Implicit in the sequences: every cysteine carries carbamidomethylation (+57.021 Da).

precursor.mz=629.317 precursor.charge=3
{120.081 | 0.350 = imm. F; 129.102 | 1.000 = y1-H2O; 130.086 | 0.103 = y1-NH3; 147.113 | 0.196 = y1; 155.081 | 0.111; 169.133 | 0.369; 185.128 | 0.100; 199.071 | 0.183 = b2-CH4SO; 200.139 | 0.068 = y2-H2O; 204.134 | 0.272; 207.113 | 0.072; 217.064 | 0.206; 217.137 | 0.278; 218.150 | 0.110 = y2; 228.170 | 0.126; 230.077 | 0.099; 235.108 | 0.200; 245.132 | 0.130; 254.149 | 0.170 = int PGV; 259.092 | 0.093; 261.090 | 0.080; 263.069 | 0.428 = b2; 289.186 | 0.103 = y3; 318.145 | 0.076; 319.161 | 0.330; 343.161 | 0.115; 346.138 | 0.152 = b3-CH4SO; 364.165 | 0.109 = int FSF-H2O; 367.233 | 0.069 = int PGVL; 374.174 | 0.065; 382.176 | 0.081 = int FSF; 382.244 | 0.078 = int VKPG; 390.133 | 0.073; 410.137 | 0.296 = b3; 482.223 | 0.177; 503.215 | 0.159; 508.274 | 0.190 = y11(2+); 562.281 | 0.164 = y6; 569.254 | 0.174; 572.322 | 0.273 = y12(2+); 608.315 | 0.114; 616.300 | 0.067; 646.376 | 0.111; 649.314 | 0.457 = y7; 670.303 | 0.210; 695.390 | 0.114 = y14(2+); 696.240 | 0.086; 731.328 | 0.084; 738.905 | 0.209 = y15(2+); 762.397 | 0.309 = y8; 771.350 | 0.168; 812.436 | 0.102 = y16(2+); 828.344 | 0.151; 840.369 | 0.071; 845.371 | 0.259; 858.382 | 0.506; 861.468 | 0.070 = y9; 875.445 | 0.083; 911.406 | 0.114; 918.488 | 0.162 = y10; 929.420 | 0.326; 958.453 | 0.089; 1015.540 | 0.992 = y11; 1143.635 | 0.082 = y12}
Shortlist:
1) M(ox)DFSFVKPGVLSGSEAAK	high
Calculated monoisotopic mass: 1884.9292 Da; Share of listed intensity explained: 54%; Source protein: Fructose-bisphosphate aldolase (fbaA, B9L8T6); Protein positions: 1-18

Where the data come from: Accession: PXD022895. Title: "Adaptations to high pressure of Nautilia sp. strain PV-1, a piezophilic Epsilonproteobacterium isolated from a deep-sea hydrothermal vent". organism=Nautilia sp. PV-1. Cells lysed in Laemmli buffer with sonication and urea, SDS-PAGE gel bands trypsin-digested, peptides desalted on a precolumn and separated on a 75 µm nano column; label-free spectral counting on Q Exactive HF with nanoelectrospray. Recorded for this sample: strain: PV-1; material: cells; genome: NZ_CP026530. The enzyme used for digestion was trypsin. Data acquired on Q Exactive HF.